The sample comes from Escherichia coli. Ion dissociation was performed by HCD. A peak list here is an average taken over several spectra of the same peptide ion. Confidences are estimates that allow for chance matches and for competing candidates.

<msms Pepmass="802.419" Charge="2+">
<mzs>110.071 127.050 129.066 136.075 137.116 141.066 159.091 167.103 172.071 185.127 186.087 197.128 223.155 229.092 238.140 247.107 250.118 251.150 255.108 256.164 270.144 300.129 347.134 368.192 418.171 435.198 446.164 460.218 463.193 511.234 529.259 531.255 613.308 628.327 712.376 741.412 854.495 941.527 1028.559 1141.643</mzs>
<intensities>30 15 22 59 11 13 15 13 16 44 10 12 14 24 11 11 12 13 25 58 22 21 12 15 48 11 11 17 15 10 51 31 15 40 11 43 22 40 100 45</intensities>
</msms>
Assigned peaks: 185.127 [y1 +R(+10)] | 256.164 [y2 +A] | 529.259 [y5 +GSE] | 628.327 [y6 +V] | 741.412 [y7 +L] | 854.495 [y8 +L] | 941.527 [y9 +S] | 1028.559 [y10 +S] | 1141.643 [y11 +L] | 129.066 [b2 +AG] | 186.087 [b3 +G] | 300.129 [b4 +N] | 463.193 [b5 +Y] | 446.164 [b5-NH3] | 435.198 [a5] | 172.071 [internal-GN] | 229.092 [internal-GGN] | 136.075 [Imm-Y]
First choice: AGGNYLSSLLVGSEAR(+10)
Chance of being right: 99%
PTMs: a heavy SILAC label on R16
Elemental formula: C62[13C]6H112N16[15N]4O24
Intensity explained: 63%
Backbone bonds with an ion: 12 of 15
Source protein: Branched-chain-amino-acid aminotransferase (ilvE, P0AB80)
Taxon: Escherichia coli
Order taken from the database: A1-G2, G12-E14